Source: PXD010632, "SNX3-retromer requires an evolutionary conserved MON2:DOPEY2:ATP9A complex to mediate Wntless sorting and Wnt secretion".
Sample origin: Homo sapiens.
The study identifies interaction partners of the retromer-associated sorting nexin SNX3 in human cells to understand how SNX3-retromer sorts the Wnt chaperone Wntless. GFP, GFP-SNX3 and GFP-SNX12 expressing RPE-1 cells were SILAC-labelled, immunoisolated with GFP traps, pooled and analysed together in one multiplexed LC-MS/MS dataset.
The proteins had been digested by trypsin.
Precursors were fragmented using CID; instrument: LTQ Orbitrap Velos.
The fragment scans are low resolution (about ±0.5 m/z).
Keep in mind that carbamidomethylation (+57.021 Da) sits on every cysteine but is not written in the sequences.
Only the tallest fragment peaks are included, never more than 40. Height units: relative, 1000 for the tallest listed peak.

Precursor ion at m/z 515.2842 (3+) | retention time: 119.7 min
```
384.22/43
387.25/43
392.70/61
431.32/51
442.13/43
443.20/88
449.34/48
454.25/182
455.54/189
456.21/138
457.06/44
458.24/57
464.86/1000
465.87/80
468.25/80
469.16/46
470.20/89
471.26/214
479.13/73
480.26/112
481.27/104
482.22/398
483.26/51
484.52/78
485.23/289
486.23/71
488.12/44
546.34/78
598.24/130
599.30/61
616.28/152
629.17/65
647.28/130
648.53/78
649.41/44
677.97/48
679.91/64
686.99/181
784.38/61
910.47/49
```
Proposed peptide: TQSSLVPALTDFVR[+10.0083]
Reliability: 90%
Modifications: a heavy SILAC label on R14; Calculated mass: 1542.8281 Da; Explained intensity: 35%; Bond coverage: 5 of 13; Source protein: Protein CutA (CUTA, O60888); Protein's organism: Homo sapiens; Residues the ladder does not order: T1-V6, P7-A8, F12-R14
Peak labels: 392.70: b8^2 | 431.32: y3 | 449.34: b9^2 | 464.86: y8^2 | 546.34: y4 | 598.24: b6-H2O | 616.28: b6 | 647.28: y5 | 784.38: b8